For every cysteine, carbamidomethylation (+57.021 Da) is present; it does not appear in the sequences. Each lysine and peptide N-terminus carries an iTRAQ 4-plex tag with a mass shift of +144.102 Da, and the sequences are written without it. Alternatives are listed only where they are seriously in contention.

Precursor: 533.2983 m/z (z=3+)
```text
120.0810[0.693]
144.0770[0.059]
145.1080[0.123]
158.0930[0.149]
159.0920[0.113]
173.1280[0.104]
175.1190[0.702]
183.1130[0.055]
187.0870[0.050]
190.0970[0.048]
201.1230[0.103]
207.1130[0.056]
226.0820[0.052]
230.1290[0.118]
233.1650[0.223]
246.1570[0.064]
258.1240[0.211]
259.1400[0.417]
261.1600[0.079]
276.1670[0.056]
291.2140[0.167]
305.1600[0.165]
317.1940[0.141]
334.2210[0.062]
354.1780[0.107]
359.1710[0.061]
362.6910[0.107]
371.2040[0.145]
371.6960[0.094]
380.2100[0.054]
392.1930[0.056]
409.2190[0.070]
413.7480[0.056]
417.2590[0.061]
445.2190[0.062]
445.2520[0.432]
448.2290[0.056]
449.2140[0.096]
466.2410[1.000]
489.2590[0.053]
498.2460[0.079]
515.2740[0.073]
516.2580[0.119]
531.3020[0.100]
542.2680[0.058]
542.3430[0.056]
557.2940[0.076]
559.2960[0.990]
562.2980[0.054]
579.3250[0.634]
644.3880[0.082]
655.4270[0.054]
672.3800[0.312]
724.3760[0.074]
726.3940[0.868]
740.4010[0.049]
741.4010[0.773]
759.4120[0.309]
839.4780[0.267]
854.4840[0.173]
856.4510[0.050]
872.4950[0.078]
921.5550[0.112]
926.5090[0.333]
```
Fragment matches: 466.2410 -> y4, 559.2960 -> b4, 726.3940 -> y6, 741.4010 -> b6-H2O, 175.1190 -> y1, 120.0810 -> imm(F), 579.3250 -> y5, 445.2520 -> b3, 926.5090 -> y8, 672.3800 -> b5, 759.4120 -> b6, 839.4780 -> y7, 233.1650 -> internal IF-CO, 854.4840 -> b7-H2O, 305.1600 -> y2-NH3, 158.0930 -> y1-NH3, 317.1940 -> b2, 145.1080 -> tag ion, 173.1280 -> internal LS-CO, 201.1230 -> internal LS, 531.3020 -> a4, 449.2140 -> y4-NH3, 644.3880 -> a5, 261.1600 -> internal IF, 872.4950 -> b7, 409.2190 -> y3, 246.1570 -> b1, 417.2590 -> a3, 542.2680 -> b4-NH3, 392.1930 -> y3-NH3, 448.2290 -> y4-H2O, 183.1130 -> internal LS-H2O, 562.2980 -> y5-NH3
Top candidate: TAQNLSIFLGSFR [very strong, 99%]
Molecular formula: C70[13C]3H116N19[15N]O20 | Calculated monoisotopic mass: 1596.8746 Da | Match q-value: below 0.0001 | Protein: Protein diaphanous homolog 1 (Diaph1, O08808) | Species: Mus musculus | Precursor neutral mass: 1596.873 Da | Residues the ladder does not order: S11-F12

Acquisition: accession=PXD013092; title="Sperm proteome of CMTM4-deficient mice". The sample originates from Mus musculus. The sample: material: sperm; itraq mix: Cmtm4 knockout and wild type. enzyme=trypsin. Instrument used: Q Exactive.